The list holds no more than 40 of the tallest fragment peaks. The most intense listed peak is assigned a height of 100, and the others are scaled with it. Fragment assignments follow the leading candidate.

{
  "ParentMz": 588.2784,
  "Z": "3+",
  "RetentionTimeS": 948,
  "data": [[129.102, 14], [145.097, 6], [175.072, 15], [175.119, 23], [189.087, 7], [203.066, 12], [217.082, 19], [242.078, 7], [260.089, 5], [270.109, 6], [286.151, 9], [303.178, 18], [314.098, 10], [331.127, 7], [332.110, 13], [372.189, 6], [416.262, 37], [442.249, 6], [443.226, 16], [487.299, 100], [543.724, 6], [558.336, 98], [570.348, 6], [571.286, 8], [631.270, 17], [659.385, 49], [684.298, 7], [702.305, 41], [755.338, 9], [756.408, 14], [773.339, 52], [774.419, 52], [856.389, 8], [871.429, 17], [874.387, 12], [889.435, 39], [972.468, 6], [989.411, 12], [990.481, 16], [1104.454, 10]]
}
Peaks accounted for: 175.12: y1, 303.18: y2, 416.26: y3, 487.30: y4, 558.34: y5, 659.39: y6, 774.42: y7, 889.44: y8, 990.48: y9, 203.07: b2, 260.09: b3, 331.13: b4, 631.27: b7, 702.31: b8, 773.34: b9, 874.39: b10, 989.41: b11, 1104.45: b12, 286.15: y2-NH3, 756.41: y7-H2O, 871.43: y8-H2O, 972.47: y9-H2O, 242.08: b3-H2O, 684.30: b8-H2O, 755.34: b9-H2O, 856.39: b10-H2O, 543.72: b12-H2O++, 175.07: a2, 189.09: internal-TD-CO, 217.08: internal-TD, 314.10: internal-TDD-H2O, 332.11: internal-TDD, 372.19: internal-AKGD
Possible peptides:
- DSGAKGDAATDDTAALQR: 0.99
Molecular formula: C69H115N23O31; Matched intensity: 92%; Backbone bonds with an ion: 14 of 17; From protein: Rhamnogalacturonase A/B/Epimerase-like pectate lyase domain-containing protein (SMACR_03480, A0A8S8ZWV1); Order not fixed by the main ion series: D1-S2, K5-D7

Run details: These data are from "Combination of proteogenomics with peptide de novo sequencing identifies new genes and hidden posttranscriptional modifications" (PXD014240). Material from Sordaria macrospora was analysed. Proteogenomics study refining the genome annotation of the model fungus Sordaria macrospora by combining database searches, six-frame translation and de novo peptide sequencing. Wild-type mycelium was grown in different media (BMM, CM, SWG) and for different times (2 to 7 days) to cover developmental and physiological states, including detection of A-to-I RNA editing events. Experimental condition: strain: R19027 (wild type); genotype: wild type; genome: PRJNA391581; material: mycelium; time: 7 days; medium: BMM liquid medium; method: trypsin digestion, pH 8. Protease used: trypsin.